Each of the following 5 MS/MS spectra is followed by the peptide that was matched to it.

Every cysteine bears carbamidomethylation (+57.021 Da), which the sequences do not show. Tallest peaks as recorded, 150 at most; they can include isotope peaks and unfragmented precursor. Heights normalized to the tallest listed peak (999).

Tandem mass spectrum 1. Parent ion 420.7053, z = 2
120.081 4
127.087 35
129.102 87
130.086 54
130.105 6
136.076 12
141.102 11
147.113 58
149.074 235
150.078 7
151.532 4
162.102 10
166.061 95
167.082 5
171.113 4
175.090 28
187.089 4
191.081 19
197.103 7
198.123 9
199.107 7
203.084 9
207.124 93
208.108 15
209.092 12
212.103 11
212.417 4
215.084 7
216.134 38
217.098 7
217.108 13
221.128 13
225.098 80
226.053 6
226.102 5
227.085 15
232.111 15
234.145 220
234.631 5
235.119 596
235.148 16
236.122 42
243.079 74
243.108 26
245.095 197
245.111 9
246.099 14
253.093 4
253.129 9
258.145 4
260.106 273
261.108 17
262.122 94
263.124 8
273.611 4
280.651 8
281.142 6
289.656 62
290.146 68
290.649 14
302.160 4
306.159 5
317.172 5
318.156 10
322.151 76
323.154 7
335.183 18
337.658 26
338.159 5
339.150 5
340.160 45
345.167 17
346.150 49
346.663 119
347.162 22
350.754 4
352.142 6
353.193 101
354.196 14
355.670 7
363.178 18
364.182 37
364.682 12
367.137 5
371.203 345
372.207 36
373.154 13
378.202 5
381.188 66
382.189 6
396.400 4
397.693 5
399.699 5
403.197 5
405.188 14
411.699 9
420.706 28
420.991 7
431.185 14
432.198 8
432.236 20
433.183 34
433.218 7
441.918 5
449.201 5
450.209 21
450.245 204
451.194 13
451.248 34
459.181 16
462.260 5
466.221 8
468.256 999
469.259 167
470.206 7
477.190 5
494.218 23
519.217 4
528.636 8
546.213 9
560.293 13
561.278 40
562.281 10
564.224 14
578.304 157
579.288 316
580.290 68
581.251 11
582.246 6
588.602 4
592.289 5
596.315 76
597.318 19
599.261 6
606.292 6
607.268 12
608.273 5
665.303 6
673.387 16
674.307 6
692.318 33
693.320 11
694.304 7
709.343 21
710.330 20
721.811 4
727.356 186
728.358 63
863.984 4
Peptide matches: {"[+42.0106]-AMQPHSK": 0.99}
Fragment assignments:
129.10  y1-H2O+
130.09  y1-NH3+
130.11  y1-H2O+ isotope
147.11  y1+
197.10  int HS-CO
207.12  int PH-CO
216.13  y2-H2O+
217.10  a2+
225.10  int HS
226.10  int HS isotope
227.09  b2-H2O+
232.11  int MQ-CO
234.15  y2+
234.63  y4++
235.12  int PH
235.15  y2+ isotope
236.12  int PH isotope
245.10  b2+
246.10  b2+ isotope
260.11  int MQ
261.11  int MQ isotope
289.66  y5-H2O++
290.15  y5-NH3++
290.65  y5-NH3++ isotope
322.15  int PHS
323.15  int PHS isotope
353.19  y3-H2O+
354.20  y3-H2O+ isotope
355.67  y6-NH3++
363.18  int QPH
364.18  y6++
364.68  y6++ isotope
371.20  y3+
372.21  y3+ isotope
373.15  b3+
411.70  precursor-H2O++
420.71  precursor++
450.21  int QPHS
450.25  y4-H2O+
451.25  y4-H2O+ isotope
468.26  y4+
469.26  y4+ isotope
470.21  b4+
494.22  int MQPH
578.30  y5-H2O+
579.29  y5-NH3+
580.29  y5-NH3+ isotope
596.32  y5+
597.32  y5+ isotope
607.27  b5+
608.27  b5+ isotope
694.30  b6+
709.34  y6-H2O+
710.33  y6-NH3+
727.36  y6+
728.36  y6+ isotope

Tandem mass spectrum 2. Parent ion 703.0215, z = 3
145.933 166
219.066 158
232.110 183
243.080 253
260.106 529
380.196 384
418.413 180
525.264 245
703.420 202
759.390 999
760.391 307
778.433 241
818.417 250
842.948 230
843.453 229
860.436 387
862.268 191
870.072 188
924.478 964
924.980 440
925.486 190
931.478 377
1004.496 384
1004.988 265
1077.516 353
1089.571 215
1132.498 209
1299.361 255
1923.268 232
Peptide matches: {"VCYEVRVGNVATPSEGLEK": 0.90}
Fragment assignments:
232.11  a2+
260.11  b2+
380.20  y7++
759.39  y7+
760.39  y7+ isotope
778.43  y15++
842.95  y16++
843.45  y16++ isotope
860.44  y8+
924.48  y17++
924.98  y17++ isotope
925.49  y17++ 2nd isotope
931.48  y9+
1004.50  y18++
1077.52  b9+

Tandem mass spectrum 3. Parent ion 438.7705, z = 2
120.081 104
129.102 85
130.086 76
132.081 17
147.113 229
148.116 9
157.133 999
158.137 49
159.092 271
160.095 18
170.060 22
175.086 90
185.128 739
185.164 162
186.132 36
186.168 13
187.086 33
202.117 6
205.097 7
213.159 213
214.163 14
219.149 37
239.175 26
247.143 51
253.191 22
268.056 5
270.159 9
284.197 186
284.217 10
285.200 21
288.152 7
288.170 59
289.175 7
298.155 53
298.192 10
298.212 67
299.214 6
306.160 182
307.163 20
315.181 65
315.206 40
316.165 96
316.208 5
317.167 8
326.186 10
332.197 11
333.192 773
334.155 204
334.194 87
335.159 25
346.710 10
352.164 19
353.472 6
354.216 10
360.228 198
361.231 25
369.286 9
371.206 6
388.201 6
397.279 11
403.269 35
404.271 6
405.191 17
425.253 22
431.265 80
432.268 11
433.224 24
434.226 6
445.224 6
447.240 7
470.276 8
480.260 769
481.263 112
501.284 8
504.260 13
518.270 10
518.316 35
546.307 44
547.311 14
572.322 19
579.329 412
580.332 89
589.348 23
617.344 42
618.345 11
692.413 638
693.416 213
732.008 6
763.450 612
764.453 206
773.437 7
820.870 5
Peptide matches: {"LALVFWK": 0.99}
Fragment assignments:
120.08  Imm-F
129.10  y1-H2O+
130.09  y1-NH3+
147.11  y1+
148.12  y1+ isotope
157.13  a2+
158.14  a2+ isotope
159.09  Imm-W
160.10  Imm-W isotope
185.13  b2+
185.16  int LV-CO
186.13  b2+ isotope
186.17  int LV-CO isotope
213.16  int LV
214.16  int LV isotope
219.15  int VF-CO
247.14  int VF
284.20  int ALV
285.20  int ALV isotope
298.21  b3+
299.21  b3+ isotope
306.16  int FW-CO
307.16  int FW-CO isotope
315.18  y2-H2O+
316.17  y2-NH3+
317.17  y2-NH3+ isotope
333.19  y2+
334.16  int FW
334.19  y2+ isotope
335.16  int FW isotope
346.71  y5++
360.23  int LVF
361.23  int LVF isotope
369.29  a4+
397.28  b4+
431.27  int ALVF
432.27  int ALVF isotope
433.22  int VFW
434.23  int VFW isotope
480.26  y3+
481.26  y3+ isotope
546.31  int LVFW
547.31  int LVFW isotope
579.33  y4+
580.33  y4+ isotope
692.41  y5+
693.42  y5+ isotope
763.45  y6+
764.45  y6+ isotope

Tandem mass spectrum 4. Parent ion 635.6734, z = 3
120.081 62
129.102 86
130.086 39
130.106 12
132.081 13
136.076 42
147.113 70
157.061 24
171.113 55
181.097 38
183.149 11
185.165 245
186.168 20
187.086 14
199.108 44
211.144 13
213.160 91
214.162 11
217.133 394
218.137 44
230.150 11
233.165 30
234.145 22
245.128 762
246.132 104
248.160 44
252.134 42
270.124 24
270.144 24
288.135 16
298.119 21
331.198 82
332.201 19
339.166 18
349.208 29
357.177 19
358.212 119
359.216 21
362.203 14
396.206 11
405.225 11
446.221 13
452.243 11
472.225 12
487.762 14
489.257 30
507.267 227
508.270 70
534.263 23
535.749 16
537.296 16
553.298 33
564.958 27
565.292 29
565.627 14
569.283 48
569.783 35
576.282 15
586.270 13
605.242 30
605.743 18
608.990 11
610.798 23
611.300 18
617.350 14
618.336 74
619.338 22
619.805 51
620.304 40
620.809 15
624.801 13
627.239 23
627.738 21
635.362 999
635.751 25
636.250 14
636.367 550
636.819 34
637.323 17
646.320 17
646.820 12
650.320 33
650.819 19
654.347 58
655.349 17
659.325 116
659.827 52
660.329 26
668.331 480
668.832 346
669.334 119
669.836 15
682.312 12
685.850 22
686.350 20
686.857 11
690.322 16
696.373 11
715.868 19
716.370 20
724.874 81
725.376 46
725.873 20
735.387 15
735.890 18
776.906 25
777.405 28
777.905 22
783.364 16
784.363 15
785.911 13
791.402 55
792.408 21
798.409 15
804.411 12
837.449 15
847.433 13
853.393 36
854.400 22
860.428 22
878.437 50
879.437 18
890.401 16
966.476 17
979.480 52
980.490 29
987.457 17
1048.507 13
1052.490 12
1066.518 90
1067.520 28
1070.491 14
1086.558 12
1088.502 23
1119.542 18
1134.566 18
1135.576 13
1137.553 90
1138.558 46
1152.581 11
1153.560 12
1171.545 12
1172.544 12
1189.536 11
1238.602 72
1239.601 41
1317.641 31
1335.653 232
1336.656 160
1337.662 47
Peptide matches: {"VLPFIPTASTSHTGFTTK": 0.99}
Fragment assignments:
120.08  Imm-F
129.10  y1-H2O+
130.09  y1-NH3+
130.11  y1-H2O+ isotope
147.11  y1+
171.11  int PT-CO
181.10  int PT-H2O
183.15  int LP-CO
185.17  a2+
186.17  a2+ isotope
199.11  int PT
211.14  int LP
213.16  b2+
214.16  b2+ isotope
217.13  int PF-CO
218.14  int PF-CO isotope
230.15  y2-H2O+
245.13  int PF
246.13  int PF isotope
248.16  y2+
252.13  int PTA-H2O
270.14  int PTA
331.20  y3-H2O+
332.20  y3-H2O+ isotope
349.21  y3+
357.18  int PTAS
358.21  int LPF
359.22  int LPF isotope
396.21  y7++
553.30  y5+
564.96  y16+++
565.29  y16+++ isotope
565.63  y16+++ 2nd isotope
569.28  y11++
569.78  y11++ isotope
610.80  y12-H2O++
611.30  y12-H2O++ isotope
619.81  y12++
620.30  y12++ isotope
620.81  y12++ 2nd isotope
654.35  y6+
655.35  y6+ isotope
659.33  y13-H2O++
659.83  y13-H2O++ isotope
660.33  y13-H2O++ 2nd isotope
668.33  y13++
668.83  y13++ isotope
669.33  y13++ 2nd isotope
669.84  y13++ 3rd isotope
696.37  b14-H2O++
715.87  y14-H2O++
716.37  y14-H2O++ isotope
724.87  y14++
725.38  y14++ isotope
725.87  y14++ 2nd isotope
791.40  y7+
792.41  y7+ isotope
798.41  y15++
860.43  y8-H2O+
878.44  y8+
879.44  y8+ isotope
979.48  y9+
980.49  y9+ isotope
1048.51  y10-H2O+
1066.52  y10+
1067.52  y10+ isotope
1119.54  y11-H2O+
1137.55  y11+
1138.56  y11+ isotope
1238.60  y12+
1239.60  y12+ isotope
1317.64  y13-H2O+
1335.65  y13+
1336.66  y13+ isotope
1337.66  y13+ 2nd isotope

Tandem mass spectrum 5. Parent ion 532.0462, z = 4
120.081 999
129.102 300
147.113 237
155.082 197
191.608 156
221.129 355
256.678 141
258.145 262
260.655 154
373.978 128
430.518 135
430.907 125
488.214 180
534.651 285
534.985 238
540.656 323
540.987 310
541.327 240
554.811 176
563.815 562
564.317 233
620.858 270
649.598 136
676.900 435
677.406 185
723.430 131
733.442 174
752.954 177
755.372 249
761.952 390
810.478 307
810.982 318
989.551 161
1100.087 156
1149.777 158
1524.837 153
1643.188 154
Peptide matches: {"QEFTPGIILHTLERTLEK": 0.90}
Fragment assignments:
120.08  Imm-F
129.10  y1-H2O+
147.11  y1+
155.08  int PG
258.15  y2-H2O+
488.21  b4-H2O+
540.66  y14+++
540.99  y14+++ isotope
541.33  y14+++ 2nd isotope
554.81  y9-H2O++
563.82  y9++
564.32  y9++ isotope
676.90  y11++
677.41  y11++ isotope
733.44  y12++
752.95  y13-H2O++
755.37  b7-H2O+
761.95  y13++
810.48  y14++
810.98  y14++ isotope

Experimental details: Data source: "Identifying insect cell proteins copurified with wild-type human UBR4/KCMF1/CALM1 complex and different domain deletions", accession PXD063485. Sample origin: Trichoplusia ni. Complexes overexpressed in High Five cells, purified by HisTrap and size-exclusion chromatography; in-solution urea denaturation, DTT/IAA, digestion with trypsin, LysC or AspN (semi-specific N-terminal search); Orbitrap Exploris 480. Sample conditions: strain: High Five cells; material: purified recombinant human UBR4/KCMF1/CALM1 complex with copurified insect proteins; extract: HisTrap affinity and size-exclusion purification. Digestion enzyme: trypsin. How were the spectra acquired? On Orbitrap Exploris 480, using HCD.